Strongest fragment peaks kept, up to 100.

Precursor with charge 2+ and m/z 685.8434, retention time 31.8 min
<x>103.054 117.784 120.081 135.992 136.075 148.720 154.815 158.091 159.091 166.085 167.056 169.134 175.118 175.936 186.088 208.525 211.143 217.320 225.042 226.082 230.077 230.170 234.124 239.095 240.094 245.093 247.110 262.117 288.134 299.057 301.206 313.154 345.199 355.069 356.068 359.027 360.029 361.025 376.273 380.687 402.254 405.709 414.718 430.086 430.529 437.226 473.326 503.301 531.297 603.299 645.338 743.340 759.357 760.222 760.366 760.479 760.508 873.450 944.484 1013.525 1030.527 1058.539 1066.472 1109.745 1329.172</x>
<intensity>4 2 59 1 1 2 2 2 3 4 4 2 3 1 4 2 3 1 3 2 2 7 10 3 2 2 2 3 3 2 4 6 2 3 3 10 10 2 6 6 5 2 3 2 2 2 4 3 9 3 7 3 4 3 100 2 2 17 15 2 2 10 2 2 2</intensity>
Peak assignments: 166.085: y1+; 313.154: y2+; 301.206: b1+; 402.254: b2+; 531.297: b3+; 645.338: b4+; 760.366: b5+; 873.450: b6+; 944.484: b7+; 743.340: b5-NH3+; 503.301: a3+; 158.091: int AN-CO; 186.088: int AN; 230.077: int ND; 234.124: int NF-CO; 262.117: int NF; 120.081: Imm-F; 230.170: whole tag
Top candidate: [+229.1629]-ATENDIANFF
Est. probability: 99%
PTMs: a TMT 6/10/11-plex tag on the N-terminus; Chemical formula: C59[13C]4H92N13[15N]O20; Theoretical neutral mass: 1369.6717 Da; Precursor error: +0.4 ppm; Peptide ends: one end was not made by the enzyme; Residues whose order the peaks leave open: none

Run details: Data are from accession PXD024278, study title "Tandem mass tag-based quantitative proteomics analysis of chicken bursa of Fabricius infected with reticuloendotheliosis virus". This sample is of Gallus gallus origin. Recorded for this sample: strain: specific-pathogen-free chicken; material: bursa of Fabricius; fraction: 5. For digestion, trypsin was used. Acquisition details: instrument Q Exactive Plus, fragmentation HCD.